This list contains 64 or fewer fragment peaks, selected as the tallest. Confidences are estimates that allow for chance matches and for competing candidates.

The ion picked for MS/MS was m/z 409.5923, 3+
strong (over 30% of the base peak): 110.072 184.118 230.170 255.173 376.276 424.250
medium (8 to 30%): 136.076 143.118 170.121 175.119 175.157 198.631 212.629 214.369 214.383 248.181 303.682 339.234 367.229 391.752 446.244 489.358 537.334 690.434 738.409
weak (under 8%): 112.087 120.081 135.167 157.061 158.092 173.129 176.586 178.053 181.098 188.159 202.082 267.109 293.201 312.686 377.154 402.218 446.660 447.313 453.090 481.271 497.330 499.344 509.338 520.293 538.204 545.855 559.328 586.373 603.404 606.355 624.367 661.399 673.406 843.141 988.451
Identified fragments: 376.276 y1; 230.170 whole tag; 424.250 b2; 110.072 imm(H); 184.118 b1^2+; 367.229 b1; 489.358 y2; 303.682 b4-18^2+; 339.234 a1; 212.629 b2^2+; 738.409 b5; 537.334 b3; 690.434 y4; 673.406 y4-17; 586.373 y3-17; 202.082 internal SN; 312.686 b4^2+; 509.338 a3; 603.404 y3; 606.355 b4-18; 624.367 b4
Peptide: (tmt)-HGISNLK(tmt) (secure)
Modifications: a TMT 6/10/11-plex tag on the N-terminus and a TMT 6/10/11-plex tag on K7
Calculated monoisotopic mass: 1225.7549 Da
Mass error: +0.2 ppm
Backbone bonds with an ion: 6 of 6
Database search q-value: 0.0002
Measured neutral mass: 1225.755 Da
Residues the ladder does not order: none

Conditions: The protease here was trypsin.